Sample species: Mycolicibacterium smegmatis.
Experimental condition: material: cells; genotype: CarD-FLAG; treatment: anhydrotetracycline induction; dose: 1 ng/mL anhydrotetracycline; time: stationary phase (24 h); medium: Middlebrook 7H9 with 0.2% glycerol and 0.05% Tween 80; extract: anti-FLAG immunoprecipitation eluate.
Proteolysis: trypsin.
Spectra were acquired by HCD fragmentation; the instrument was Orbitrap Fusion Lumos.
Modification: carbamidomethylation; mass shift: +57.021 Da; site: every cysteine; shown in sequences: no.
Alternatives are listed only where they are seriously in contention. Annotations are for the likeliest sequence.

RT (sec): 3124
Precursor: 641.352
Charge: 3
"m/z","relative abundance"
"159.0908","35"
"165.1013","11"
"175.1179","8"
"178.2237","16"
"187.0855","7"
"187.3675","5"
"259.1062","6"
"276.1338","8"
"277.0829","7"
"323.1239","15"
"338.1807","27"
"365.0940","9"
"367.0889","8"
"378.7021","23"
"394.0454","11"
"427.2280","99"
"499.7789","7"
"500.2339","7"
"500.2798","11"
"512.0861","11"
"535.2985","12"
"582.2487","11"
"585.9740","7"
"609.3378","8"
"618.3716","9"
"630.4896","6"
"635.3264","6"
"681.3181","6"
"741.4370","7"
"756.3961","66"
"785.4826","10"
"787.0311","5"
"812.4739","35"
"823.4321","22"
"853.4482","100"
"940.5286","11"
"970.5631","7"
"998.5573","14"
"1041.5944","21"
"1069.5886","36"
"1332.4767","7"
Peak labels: {"y1": 175.12, "y7": 756.40, "y7++": 378.70, "y8": 853.45, "y8++": 427.23, "b6": 741.44, "b7": 812.47, "b8": 998.56, "b8++": 499.78, "b9": 1069.59, "b9++": 535.30, "a8": 970.56, "a9": 1041.59, "imm. W": 159.09}
Suggested sequence: NLRFPLAWAPPEANVAR, probability 0.90
Formula: C89H136N26O22
Theoretical neutral mass: 1921.0323 Da
Intensity explained: 64%
Cleavages seen: 6 of 16
Residues whose order the peaks leave open: N1-L6, P11-A16